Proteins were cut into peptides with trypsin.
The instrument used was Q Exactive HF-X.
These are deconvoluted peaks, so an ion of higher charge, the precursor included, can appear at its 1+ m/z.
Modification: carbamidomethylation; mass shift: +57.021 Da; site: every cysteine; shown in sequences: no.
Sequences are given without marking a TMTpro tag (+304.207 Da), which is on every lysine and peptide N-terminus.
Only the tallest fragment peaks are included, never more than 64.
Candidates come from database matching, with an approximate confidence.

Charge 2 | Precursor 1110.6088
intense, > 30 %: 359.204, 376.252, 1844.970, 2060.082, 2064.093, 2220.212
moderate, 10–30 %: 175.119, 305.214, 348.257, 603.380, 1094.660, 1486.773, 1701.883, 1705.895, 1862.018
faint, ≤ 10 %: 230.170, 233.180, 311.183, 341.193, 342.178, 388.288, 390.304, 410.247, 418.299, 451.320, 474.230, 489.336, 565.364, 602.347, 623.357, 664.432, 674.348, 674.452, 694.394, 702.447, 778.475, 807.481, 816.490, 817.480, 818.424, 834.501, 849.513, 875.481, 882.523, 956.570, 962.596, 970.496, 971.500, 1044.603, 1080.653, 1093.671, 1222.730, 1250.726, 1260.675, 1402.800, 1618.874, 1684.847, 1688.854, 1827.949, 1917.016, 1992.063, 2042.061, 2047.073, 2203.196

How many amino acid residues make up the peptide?
Number of residues: 15.

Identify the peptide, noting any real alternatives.
APESEKPAQSLDPSR (99%)

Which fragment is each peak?
y1 (175.119), intact tag (305.214), y3-H2O (341.193), y3-NH3 (342.178), a1 (348.257), y3 (359.204), b1 (376.252), y4 (474.230), b3 (602.347), y6 (674.348), b5 (818.424), int. PESEK (875.481), y9 (970.496), a6 (1222.730), b6 (1250.726), y10 (1402.800), y12 (1618.874), y14-NH3 (1827.949), y14 (1844.970), b12 (1862.018), p (2220.212)

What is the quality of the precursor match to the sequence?
Calc. m/z 1110.6094, error -0.6 ppm.

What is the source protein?
Protein phosphatase 1 regulatory subunit 12C (PPP1R12C, Q9BZL4), residues 578 to 592.